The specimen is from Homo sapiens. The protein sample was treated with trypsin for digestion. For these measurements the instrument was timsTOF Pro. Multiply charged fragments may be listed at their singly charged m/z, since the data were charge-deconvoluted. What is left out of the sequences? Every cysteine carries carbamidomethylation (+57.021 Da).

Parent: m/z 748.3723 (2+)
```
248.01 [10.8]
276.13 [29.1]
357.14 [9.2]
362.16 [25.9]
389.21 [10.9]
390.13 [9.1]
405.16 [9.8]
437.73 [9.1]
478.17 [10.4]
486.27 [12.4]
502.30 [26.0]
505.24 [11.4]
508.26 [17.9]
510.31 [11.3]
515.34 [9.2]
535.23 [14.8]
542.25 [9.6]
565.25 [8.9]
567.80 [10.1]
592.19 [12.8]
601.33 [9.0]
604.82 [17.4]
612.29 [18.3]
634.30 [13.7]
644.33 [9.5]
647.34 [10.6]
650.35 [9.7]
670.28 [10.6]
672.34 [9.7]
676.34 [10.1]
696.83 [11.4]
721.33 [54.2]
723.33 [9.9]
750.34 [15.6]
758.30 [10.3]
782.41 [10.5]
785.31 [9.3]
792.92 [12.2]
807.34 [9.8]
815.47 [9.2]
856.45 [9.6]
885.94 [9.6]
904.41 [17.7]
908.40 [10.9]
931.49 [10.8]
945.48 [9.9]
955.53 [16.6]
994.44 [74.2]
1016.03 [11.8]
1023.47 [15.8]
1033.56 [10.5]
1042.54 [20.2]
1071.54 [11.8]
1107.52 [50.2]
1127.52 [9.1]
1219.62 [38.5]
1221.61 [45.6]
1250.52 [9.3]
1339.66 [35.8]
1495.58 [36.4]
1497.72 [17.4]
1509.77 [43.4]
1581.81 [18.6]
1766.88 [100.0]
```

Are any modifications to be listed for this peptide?
No reportable modification.

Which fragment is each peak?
{"535.23": "y5", "634.30": "y6 +V", "721.33": "y7 +S", "994.44": "y9 +SW", "1107.52": "y10 +L", "276.13": "b2 +FQ", "502.30": "b4 +LL"}

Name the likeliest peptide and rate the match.
1. FQLLSWSVCGGNK - 99%

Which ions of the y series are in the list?
y5, y6, y7, y9 and y10.

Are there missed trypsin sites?
It has none.